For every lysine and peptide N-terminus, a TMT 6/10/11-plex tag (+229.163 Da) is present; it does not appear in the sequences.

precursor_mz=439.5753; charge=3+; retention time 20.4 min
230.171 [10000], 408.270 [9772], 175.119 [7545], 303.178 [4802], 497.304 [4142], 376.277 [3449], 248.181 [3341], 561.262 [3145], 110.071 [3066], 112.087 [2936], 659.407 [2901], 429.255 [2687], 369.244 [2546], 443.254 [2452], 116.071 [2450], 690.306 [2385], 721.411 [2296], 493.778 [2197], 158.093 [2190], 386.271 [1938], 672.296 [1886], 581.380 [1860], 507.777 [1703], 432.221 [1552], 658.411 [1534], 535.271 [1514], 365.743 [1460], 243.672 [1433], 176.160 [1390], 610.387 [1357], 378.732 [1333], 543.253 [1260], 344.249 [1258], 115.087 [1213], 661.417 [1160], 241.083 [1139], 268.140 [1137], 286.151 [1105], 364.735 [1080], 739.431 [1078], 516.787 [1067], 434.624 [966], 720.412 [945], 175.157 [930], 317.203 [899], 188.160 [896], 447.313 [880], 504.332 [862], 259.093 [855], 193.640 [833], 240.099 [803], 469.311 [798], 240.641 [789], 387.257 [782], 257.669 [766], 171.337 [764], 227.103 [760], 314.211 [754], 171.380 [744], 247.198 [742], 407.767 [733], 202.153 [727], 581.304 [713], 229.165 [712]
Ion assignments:
230.17	intact tag
175.12	y_1
303.18	y_2
497.30	b_2-NH3
561.26	y_4
112.09	R-NH3 immonium
443.25	b_5^2
690.31	y_5
158.09	y_1-NH3
386.27	b_1
672.30	y_5-H2O
507.78	b_6^2
432.22	y_3
610.39	b_3-NH3
378.73	b_4^2
543.25	y_4-H2O
286.15	y_2-NH3
739.43	b_4-NH3
193.64	b_1^2
257.67	b_2^2
314.21	b_3^2
Hits: {"RQLEEEQR": "99%"}
Modified residues: only the fixed ones
Elemental formula: C51[13C]4H94N17[15N]O19
Calculated mass: 1315.7047 Da
Mass error: -0.5 ppm
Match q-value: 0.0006
Observed mass: 1315.704 Da

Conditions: In terms of species, the sample is from Homo sapiens. Conditions of this sample: strain: HUDEP2; material: cells; mixed conditions: wild type and HBB knockout. The digest was prepared with trypsin. How were the spectra acquired? On LTQ Orbitrap, using HCD.